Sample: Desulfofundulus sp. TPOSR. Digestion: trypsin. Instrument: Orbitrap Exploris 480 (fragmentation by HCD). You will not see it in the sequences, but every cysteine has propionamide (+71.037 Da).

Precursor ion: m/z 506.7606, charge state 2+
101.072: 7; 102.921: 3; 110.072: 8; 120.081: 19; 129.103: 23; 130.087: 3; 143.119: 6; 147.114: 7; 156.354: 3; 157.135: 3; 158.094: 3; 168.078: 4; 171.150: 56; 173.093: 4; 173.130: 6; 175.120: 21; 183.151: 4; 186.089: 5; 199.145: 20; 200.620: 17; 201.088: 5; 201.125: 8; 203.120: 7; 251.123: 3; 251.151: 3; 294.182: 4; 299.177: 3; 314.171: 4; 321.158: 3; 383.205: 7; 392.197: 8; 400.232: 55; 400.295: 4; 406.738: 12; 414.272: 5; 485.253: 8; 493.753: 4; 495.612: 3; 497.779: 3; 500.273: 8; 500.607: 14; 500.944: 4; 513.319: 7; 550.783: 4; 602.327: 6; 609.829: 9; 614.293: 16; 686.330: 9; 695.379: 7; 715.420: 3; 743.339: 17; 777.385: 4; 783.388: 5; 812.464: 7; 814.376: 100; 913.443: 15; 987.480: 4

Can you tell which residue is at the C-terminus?
Arginine, symbol R.

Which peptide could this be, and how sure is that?
VVAEEFYR 99%

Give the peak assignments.
120.081,imm F
158.094,y1-NH3
171.150,a2
173.093,int(AE-CO)
175.120,y1
199.145,b2
201.088,int(AE)
321.158,y2-NH3
485.253,y3
614.293,y4
743.339,y5
814.376,y6
913.443,y7

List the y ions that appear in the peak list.
y1, y3, y4, y5, y6 and y7.

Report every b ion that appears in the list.
b2.

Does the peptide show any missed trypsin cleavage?
Missed sites: 0.

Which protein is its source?
Cobalt-precorrin 5A acetaldehyde-lyase (SAMN02745219_00951, A0A1M6DK56, Desulfofundulus thermosubterraneus), residues 52 to 59.